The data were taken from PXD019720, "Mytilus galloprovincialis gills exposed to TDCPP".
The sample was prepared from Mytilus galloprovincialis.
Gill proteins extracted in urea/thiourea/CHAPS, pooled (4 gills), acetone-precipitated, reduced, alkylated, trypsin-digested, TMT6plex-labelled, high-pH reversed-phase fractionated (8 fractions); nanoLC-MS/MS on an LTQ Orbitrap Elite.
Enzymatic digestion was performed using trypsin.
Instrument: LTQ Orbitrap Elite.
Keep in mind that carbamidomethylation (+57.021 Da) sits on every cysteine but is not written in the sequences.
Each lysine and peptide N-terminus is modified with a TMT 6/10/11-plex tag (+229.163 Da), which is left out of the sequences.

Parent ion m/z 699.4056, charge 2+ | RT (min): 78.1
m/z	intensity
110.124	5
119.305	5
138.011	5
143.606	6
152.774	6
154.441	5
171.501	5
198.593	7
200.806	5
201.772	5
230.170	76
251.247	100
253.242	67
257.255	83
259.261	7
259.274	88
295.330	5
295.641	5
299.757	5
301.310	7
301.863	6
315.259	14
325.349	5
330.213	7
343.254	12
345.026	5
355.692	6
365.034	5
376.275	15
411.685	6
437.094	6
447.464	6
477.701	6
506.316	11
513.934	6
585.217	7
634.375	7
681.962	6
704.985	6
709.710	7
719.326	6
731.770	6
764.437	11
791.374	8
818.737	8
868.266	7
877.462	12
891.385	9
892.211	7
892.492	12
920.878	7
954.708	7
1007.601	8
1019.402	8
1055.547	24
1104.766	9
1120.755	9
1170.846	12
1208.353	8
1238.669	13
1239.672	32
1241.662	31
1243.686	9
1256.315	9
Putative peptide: IYQETGTK
Reliability: 0.90
Theoretical neutral mass: 1396.7968 Da
Precursor error: -0.1 ppm
Matched intensity: 20%
Bond coverage: 4 of 7
Precursor neutral mass: 1396.797 Da
Stretches of unproven order: E4-T7
Fragment matches:
y1+: 376.275
y5+: 764.437
y6+: 892.492
y7+: 1055.547
b1+: 343.254
b2+: 506.316
b3+: 634.375
a1+: 315.259
tag ion: 230.170